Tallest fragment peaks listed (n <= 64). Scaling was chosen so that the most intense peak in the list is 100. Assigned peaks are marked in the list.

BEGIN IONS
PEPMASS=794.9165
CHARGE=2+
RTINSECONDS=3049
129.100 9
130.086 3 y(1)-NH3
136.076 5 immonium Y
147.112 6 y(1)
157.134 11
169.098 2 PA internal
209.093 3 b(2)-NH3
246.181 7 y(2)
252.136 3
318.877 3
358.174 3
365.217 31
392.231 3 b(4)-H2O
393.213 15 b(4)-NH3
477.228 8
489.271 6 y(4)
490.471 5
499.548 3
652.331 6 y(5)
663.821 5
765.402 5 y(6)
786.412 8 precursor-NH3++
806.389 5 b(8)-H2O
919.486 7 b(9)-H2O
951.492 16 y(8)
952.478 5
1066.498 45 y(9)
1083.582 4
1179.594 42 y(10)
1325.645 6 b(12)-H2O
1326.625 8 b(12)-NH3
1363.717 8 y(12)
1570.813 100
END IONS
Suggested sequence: QPAIIDGELYNEVK
Confidence: high
Next best: none close
Theoretical neutral mass: 1587.8144 Da; Matched intensity: 52%; Backbone bonds with an ion: 9 of 13; Protein's organism: Homo sapiens; Measured neutral mass: 1587.818 Da; Order taken from the database: Q1-P2, A3-I4, G7-E8, N11-E12

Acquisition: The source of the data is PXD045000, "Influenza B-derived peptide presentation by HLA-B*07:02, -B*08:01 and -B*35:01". The sample derives from Homo sapiens. Experimental condition: strain: C1R.B*07:02; material: B-lymphoblastoid cells; genotype: transfected with HLA-B*07:02; treatment: uninfected; extract: HLA class I peptides immunopurified with W6/32 antibody; fraction: pool 9. The peptides were analyzed without enzymatic digestion. The data come from Q Exactive.